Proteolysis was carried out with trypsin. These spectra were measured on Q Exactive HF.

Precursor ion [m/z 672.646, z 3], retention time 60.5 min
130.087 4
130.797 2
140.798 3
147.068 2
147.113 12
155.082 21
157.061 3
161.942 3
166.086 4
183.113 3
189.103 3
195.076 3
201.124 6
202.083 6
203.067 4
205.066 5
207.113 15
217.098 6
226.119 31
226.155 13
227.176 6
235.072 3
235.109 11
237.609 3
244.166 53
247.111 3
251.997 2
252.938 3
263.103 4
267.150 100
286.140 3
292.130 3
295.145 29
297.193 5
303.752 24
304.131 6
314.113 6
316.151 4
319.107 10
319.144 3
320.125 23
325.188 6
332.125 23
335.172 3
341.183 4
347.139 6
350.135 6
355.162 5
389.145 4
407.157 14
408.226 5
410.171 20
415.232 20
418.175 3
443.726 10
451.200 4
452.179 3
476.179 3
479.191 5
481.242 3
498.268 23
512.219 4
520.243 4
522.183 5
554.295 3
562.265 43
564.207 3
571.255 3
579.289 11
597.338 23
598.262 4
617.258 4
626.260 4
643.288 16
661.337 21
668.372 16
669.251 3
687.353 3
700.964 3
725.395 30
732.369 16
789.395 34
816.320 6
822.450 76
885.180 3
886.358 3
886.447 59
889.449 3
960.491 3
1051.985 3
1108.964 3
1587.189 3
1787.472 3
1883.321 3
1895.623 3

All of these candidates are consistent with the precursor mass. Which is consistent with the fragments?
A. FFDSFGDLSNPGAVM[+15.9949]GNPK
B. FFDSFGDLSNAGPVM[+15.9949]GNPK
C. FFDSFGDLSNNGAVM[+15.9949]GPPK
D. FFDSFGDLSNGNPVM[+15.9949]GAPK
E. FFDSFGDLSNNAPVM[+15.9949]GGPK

Answer: A

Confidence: 0.99
Peak annotations:
| m/z | ion |
|---|---|
| 130.087 | y(1)-NH3+ |
| 147.113 | y(1)+ |
| 155.082 | int PG |
| 183.113 | int LS-H2O |
| 201.124 | int LS |
| 202.083 | int SN |
| 203.067 | int DS |
| 205.066 | int M[+15.9949]G |
| 207.113 | int SF-CO |
| 217.098 | int SF-H2O |
| 226.119 | int PGA |
| 226.155 | y(2)-H2O+ |
| 235.109 | int SF |
| 244.166 | y(2)+ |
| 247.111 | int VM[+15.9949] |
| 263.103 | int FD |
| 267.150 | a(2)+ |
| 286.140 | int GDL |
| 292.130 | int SFG |
| 295.145 | b(2)+ |
| 304.131 | int VM[+15.9949]G |
| 316.151 | int DLS |
| 319.107 | int M[+15.9949]GN |
| 320.125 | int FGD |
| 325.188 | int PGAV |
| 332.125 | int FDS-H2O |
| 341.183 | y(3)-NH3+ |
| 350.135 | int FDS |
| 407.157 | int DSFG |
| 410.171 | b(3)+ |
| 415.232 | y(4)+ |
| 418.175 | int VM[+15.9949]GN |
| 443.726 | y(9)++ |
| 479.191 | b(4)-H2O+ |
| 498.268 | y(5)-CH4SO+ |
| 562.265 | y(5)+ |
| 597.338 | y(6)-CH4SO+ |
| 626.260 | b(5)-H2O+ |
| 661.337 | y(6)+ |
| 668.372 | y(7)-CH4SO+ |
| 725.395 | y(8)-CH4SO+ |
| 732.369 | y(7)+ |
| 789.395 | y(8)+ |
| 816.320 | b(7)+ |
| 822.450 | y(9)-CH4SO+ |
| 886.447 | y(9)+ |